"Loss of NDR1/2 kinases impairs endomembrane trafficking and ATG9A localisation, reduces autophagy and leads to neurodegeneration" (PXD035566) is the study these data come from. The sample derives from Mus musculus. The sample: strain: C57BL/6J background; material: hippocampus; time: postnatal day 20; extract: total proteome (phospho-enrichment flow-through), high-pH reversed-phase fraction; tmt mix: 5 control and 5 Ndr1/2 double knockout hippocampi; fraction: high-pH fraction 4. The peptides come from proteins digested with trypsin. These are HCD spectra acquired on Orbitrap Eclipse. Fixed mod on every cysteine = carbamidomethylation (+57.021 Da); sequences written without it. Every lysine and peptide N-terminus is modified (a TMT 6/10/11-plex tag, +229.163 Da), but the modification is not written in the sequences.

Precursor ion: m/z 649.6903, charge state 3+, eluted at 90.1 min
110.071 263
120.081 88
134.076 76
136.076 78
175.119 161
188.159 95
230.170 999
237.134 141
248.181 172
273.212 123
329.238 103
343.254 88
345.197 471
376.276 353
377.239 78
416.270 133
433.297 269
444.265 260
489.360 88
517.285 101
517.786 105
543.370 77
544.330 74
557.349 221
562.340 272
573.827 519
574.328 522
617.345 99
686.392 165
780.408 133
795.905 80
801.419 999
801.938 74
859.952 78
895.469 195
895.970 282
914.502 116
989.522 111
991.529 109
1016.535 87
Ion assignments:
- cleaved tag, 230.170
- b1+, 345.197
- y1+, 376.276
- a2+, 416.270
- y2+, 433.297
- b2+, 444.265
- y6++, 517.285
- y6++ iso1, 517.786
- y3-H2O+, 544.330
- b3+, 557.349
- y3+, 562.340
- y7++, 573.827
- y7++ iso1, 574.328
- b4+, 686.392
- y4+, 780.408
- b5+, 801.419
- y11++, 801.938
- b6+, 914.502
- y6-NH3+, 1016.535
Peptide candidates:
#1 DVLEDIPRW[Dioxidation]EGK - 90%
Modified residues: dioxidation on W9
Matched intensity: 69%
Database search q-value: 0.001
Protein: Microtubule-associated protein 2 (Map2, P20357)
Protein's organism: Mus musculus
Residues the ladder does not order: P7-R8